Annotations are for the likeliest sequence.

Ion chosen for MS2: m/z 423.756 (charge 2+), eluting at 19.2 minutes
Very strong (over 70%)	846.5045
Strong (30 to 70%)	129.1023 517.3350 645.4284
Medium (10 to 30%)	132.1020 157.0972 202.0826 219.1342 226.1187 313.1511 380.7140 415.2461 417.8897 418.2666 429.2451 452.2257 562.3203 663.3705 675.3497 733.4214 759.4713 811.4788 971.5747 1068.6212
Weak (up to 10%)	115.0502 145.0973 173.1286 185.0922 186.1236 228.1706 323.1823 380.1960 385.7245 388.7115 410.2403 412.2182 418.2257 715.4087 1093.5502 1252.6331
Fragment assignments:
132.1020: y1
219.1342: y2
418.2666: y4
517.3350: y5
645.4284: y6
759.4713: y7
202.0826: b2
429.2451: b4
715.4087: b7
313.1511: b3-NH3
412.2182: b4-NH3
415.2461: precursor-NH3++
846.5045: precursor
Best candidate: SNKVKASL
Assignment confidence: very high
Modifications: none
Explained intensity: 50%
Bond coverage: 6 of 7
Source protein: Alpha-methylacyl-CoA racemase (AMACR, Q9UHK6)
Position in protein: 375-382
Species: Homo sapiens
Order taken from the database: K5-A6

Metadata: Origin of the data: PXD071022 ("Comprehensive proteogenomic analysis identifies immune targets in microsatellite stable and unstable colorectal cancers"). Biological source: Homo sapiens. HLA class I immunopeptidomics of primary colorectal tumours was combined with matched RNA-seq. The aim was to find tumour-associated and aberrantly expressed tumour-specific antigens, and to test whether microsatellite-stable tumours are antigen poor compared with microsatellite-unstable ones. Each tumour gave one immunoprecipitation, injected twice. Experimental condition: material: primary tumor tissue (colon); clinical group: colorectal adenocarcinoma; extract: HLA class I peptides (W6/32 immunoprecipitation). Data were acquired on peptides that had not been treated with a protease. The instrument used was Orbitrap Ascend.